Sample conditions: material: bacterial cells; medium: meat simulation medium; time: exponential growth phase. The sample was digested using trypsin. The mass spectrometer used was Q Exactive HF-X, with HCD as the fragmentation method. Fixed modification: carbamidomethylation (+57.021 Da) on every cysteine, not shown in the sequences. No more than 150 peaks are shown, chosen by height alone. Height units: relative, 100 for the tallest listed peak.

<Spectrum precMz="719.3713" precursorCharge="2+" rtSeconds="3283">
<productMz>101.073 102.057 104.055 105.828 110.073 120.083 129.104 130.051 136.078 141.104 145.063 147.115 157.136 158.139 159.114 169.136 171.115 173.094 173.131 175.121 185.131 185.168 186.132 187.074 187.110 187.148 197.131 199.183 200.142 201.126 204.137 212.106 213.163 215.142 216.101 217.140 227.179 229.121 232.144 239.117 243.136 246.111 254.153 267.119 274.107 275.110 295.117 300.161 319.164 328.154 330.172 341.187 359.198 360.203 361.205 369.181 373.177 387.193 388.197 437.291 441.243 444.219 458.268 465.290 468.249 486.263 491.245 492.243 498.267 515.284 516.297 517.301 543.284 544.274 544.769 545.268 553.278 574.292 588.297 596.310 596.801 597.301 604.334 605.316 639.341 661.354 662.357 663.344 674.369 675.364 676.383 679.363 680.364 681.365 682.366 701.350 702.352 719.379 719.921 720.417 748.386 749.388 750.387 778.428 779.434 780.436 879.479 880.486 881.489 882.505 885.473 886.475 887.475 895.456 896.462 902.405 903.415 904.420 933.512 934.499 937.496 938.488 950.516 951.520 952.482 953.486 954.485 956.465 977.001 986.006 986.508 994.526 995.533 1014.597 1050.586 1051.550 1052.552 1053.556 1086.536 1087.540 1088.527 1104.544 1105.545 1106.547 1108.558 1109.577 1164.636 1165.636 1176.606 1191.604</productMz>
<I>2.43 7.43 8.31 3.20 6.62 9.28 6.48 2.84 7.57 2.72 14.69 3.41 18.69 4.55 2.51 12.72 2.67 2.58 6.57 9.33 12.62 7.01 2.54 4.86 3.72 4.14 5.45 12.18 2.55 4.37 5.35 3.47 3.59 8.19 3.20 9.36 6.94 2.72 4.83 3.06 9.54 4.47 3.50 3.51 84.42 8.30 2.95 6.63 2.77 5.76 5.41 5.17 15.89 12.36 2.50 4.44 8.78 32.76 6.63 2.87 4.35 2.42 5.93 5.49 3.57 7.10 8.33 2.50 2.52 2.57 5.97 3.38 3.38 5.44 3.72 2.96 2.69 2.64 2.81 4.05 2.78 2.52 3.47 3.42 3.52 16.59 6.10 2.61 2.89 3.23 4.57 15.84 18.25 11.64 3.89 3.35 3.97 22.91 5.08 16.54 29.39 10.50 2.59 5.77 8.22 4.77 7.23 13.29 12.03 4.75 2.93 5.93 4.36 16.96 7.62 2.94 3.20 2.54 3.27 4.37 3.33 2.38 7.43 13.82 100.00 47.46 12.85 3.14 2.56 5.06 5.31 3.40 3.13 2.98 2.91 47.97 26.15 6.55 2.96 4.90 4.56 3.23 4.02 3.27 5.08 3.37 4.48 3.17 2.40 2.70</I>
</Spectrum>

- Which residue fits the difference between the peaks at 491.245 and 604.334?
  Taking the difference yields 113.089, in agreement with leucine or isoleucine (L/I), residue mass 113.084.

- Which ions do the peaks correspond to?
  175.12: y1
232.14: y2
491.25: y5
604.33: y6
661.35: y7
748.39: y8
895.46: y9
952.48: y10
1051.55: y11
1164.64: y12
145.06: b2
274.11: b3
387.19: b4
486.26: b5
543.28: b6
369.18: b4-H2O
468.25: b5-H2O
246.11: a3
359.20: a4
458.27: a5
171.12: internal GL
185.17: internal IV-CO
187.07: internal GE
213.16: internal IV
215.14: internal EI-CO
243.14: internal EI
300.16: internal GEI
102.06: Imm-E
104.06: Imm-M
120.08: Imm-F
275.11: b3 isotope
388.20: b4 isotope
662.36: y7 isotope
749.39: y8 isotope
750.39: y8 2nd isotope
896.46: y9 isotope
953.49: y10 isotope
954.49: y10 2nd isotope
1052.55: y11 isotope
1053.56: y11 2nd isotope
1165.64: y12 isotope

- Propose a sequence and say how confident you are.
  SGEIVGFSGLMGAGR [almost certain, 99%]